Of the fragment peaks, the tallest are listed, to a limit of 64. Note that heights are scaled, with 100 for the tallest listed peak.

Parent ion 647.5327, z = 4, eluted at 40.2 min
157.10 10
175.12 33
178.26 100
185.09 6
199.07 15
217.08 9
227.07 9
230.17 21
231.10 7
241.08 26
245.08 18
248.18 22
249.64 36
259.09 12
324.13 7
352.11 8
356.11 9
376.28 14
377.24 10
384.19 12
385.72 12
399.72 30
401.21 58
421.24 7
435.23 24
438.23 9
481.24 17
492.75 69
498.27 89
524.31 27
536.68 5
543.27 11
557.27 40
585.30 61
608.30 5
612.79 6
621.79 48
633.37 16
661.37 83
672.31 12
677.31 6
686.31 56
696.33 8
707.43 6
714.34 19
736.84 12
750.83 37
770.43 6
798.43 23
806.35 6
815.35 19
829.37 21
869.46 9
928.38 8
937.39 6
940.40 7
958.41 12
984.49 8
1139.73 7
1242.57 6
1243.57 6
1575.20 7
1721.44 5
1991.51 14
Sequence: [TMT6plex]-FFHHADEEEEEEDESPPER
Certainty: 0.99
Other contenders: none
Monoisotopic mass: 2586.0986 Da
Intensity explained: 80%
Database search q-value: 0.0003
Observed mass: 2586.102 Da
Order not fixed by the main ion series: P17-E18
Fragment matches: 157.10 = internal SP-CO, 175.12 = y1, 185.09 = internal SP, 199.07 = internal ES-H2O, 217.08 = internal ES, 227.07 = internal DE-H2O, 230.17 = intact tag, 231.10 = internal EE-CO, 241.08 = internal EE-H2O, 245.08 = internal DE, 249.64 = y4++, 259.09 = internal EE, 324.13 = internal HAD, 377.24 = b1, 384.19 = y3-NH3, 399.72 = b4++, 401.21 = y3, 435.23 = b5++, 481.24 = y4-NH3, 492.75 = b6++, 498.27 = y4, 524.31 = b2, 557.27 = b7++, 585.30 = y5, 612.79 = b8-H2O++, 621.79 = b8++, 633.37 = a3, 661.37 = b3, 677.31 = b9-H2O++, 686.31 = b9++, 696.33 = y6-H2O, 714.34 = y6, 750.83 = b10++, 770.43 = a4, 798.43 = b4, 806.35 = b11-H2O++, 815.35 = b11++, 829.37 = y7, 869.46 = b5, 928.38 = b13-H2O++, 937.39 = b13++, 940.40 = y8-H2O, 958.41 = y8, 984.49 = b6, 1242.57 = b8, 1243.57 = b8 M+1

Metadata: The specimen is from Cricetulus griseus. The sample: tmt channels: CHO-K1-IgG cells, CHL-YN-IgG cells, lung tissue (triplicates); fraction: 23. Digestion of the proteins employed trypsin. Mass spectrometer: Orbitrap Fusion Lumos. Fragmentation method: HCD.